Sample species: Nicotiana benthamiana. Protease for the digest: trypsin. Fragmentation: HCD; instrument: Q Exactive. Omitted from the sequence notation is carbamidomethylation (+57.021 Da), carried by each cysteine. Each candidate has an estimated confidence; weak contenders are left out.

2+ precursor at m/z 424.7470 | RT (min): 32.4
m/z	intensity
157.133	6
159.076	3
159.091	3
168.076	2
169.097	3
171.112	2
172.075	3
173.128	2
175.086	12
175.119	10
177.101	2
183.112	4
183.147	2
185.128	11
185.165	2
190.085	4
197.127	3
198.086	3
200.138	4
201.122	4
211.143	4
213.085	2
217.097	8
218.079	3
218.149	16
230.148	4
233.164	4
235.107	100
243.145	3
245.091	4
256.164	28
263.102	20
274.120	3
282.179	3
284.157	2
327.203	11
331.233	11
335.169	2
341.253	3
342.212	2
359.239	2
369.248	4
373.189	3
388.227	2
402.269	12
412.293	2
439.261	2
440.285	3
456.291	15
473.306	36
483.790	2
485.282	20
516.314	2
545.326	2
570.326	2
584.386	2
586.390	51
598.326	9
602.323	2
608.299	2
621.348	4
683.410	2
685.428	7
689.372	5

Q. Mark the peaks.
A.
218.149 → y2 +AK
331.233 → y3 +L
402.269 → y4 +A
473.306 → y5 +A
586.390 → y6 +L
263.102 → b2 +DF
200.138 → y2-H2O
201.122 → y2-NH3
245.091 → b2-H2O
235.107 → a2
157.133 → internal LA-CO
185.128 → internal LA
256.164 → internal LAA
327.203 → internal AALA
369.248 → internal LAAL

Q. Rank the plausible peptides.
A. DFLAALAK, probability 0.98